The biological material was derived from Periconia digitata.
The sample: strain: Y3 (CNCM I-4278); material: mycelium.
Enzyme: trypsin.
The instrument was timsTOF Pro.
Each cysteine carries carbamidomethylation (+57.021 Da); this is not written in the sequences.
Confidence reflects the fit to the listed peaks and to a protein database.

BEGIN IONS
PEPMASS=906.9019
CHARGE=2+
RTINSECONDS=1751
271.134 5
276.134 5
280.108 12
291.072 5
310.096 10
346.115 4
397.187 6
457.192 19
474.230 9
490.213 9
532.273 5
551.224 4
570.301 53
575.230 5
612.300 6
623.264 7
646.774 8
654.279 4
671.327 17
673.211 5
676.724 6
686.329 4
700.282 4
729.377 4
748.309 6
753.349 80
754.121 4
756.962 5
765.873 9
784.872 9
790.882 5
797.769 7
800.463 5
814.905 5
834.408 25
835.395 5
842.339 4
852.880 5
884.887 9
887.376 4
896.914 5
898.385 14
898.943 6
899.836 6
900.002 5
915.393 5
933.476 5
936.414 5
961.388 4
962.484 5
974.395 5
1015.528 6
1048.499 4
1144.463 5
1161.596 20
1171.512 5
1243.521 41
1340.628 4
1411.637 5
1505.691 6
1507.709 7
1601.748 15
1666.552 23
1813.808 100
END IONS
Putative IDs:
#1 FCPSCLDVYTPPNSR - 0.90
Elemental formula: C78H117N21O25S2; Calculated mass: 1811.7971 Da; Precursor mass error: -4.3 ppm; Share of listed intensity explained: 37%; From protein: Casein kinase II subunit beta (PDIGIT_LOCUS895, A0A9W4U3V5); Protein positions: 170-184; Peptide ends: one end was not made by the enzyme
Fragment ions:
| m/z | ion |
|---|---|
| 280.108 | a(2) |
| 570.301 | y(5) |
| 753.349 | y(13)(2+) |
| 834.408 | y(7) |
| 898.385 | precursor-17(2+) |
| 933.476 | y(8) |
| 961.388 | b(8)-18 |
| 1048.499 | y(9) |
| 1161.596 | y(10) |
| 1243.521 | b(10) |
| 1505.691 | y(13) |